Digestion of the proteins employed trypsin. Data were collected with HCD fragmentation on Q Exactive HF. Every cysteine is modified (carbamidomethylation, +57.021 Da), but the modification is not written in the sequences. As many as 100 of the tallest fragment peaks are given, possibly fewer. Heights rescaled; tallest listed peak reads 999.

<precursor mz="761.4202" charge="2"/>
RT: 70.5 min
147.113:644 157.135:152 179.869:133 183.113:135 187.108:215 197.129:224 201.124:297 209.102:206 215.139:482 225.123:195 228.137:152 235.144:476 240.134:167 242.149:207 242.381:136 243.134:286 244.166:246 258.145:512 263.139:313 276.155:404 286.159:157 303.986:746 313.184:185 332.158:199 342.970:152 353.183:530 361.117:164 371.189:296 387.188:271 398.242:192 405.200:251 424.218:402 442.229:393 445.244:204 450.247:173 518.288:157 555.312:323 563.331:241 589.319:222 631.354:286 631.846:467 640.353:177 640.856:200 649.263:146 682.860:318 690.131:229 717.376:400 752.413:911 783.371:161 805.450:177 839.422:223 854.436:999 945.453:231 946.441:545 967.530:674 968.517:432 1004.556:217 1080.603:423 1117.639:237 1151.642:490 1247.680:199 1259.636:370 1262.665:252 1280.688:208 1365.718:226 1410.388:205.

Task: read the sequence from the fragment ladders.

The precursor at m/z 761.4202 with charge 2+ has a neutral mass of 1520.826 Da.

We read the y series from the C-terminus, starting from water plus a proton (19.018):
y1 147.113: +128.095 = K
y2 276.155: +129.042 = E
y3 405.200: +129.045 = E
y4 518.288: +113.088 = L/I
y5 589.319: +71.031 = A
y6 717.376: +128.057 = Q
y7 854.436: +137.060 = H
y8 967.530: +113.094 = L/I
y9 1080.603: +113.073 = L/I
y10 1151.642: +71.039 = A
MH+ minus the last y ion: 370.19 = an open gap

b ions read from the N-terminal end; the starting point is a proton (1.007):
b2 243.134: +242.127 = a gap that could be E + L/I, or K + N
b3 371.189: +128.055 = Q
b4 442.229: +71.040 = A
b5 555.312: +113.083 = L/I
b7 805.450: +250.138 = a gap that could be H + L/I
b9 1004.556: +199.106 = a gap that could be A + Q
b10 1117.639: +113.083 = L/I
Spacing between the final b ion and MH+ minus water: 386.18 = an open gap

Sequence with mass gaps: [gap 242.127]QALLHQALEEK. Each L may be isoleucine.

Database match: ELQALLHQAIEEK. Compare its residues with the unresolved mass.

242.127 = EL (calculated 242.127)
Peptide mass: 1520.820 Da (calculated).

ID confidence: 0.99
Fragment ions: 147.113 (y1), 276.155 (y2), 405.200 (y3), 518.288 (y4), 589.319 (y5), 717.376 (y6), 854.436 (y7), 967.530 (y8), 1080.603 (y9), 1151.642 (y10), 640.353 (y11++), 243.134 (b2), 371.189 (b3), 442.229 (b4), 555.312 (b5), 805.450 (b7), 1004.556 (b9), 1117.639 (b10), 258.145 (y2-H2O), 387.188 (y3-H2O), 1262.665 (y11-NH3), 631.354 (y11-H2O++), 631.846 (y11-NH3++), 225.123 (b2-H2O), 353.183 (b3-H2O), 424.218 (b4-H2O), 215.139 (a2), 752.413 (precursor-H2O++), 242.149 (internal LQ), 450.247 (internal LHQA), 640.856 (y11++ isotope)